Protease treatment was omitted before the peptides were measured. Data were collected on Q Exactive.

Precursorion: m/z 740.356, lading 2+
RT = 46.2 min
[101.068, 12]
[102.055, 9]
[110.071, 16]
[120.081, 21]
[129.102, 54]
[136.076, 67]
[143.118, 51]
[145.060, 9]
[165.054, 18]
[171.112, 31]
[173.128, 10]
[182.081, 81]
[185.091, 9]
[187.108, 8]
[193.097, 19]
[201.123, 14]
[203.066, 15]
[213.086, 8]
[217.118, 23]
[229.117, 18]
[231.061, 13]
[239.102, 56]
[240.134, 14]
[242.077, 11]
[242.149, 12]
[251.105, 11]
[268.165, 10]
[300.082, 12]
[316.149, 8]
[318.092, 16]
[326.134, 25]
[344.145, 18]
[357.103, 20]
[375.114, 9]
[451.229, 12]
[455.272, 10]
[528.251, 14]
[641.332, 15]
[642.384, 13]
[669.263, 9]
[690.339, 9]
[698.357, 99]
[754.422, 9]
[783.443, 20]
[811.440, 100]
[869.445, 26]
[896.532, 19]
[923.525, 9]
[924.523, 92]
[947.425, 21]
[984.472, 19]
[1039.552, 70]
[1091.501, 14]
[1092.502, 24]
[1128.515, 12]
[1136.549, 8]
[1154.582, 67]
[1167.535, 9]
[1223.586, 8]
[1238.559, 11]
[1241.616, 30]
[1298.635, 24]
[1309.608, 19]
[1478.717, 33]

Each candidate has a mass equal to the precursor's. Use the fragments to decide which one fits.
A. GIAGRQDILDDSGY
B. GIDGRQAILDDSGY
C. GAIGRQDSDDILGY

A = GIAGRQDILDDSGY. The b and y ion matches total 16 for A, 13 for B and 9 for C.

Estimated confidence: 99%
Ions assigned: 182.081: y1+, 239.102: y2+, 326.134: y3+, 669.263: y6+, 1238.559: y11+, 1309.608: y12+, 171.112: b2+, 242.149: b3+, 455.272: b5+, 698.357: b7+, 811.440: b8+, 924.523: b9+, 1039.552: b10+, 1154.582: b11+, 1241.616: b12+, 1298.635: b13+, 1223.586: b12-H2O+, 143.118: a2+, 783.443: a8+, 896.532: a9+, 145.060: SG internal, 201.123: DI-CO internal, 203.066: DS internal, 229.117: DI internal, 231.061: DD internal, 300.082: DDS-H2O internal, 318.092: DDS internal, 344.145: LDD internal, 375.114: DDSG internal, 136.076: immonium Y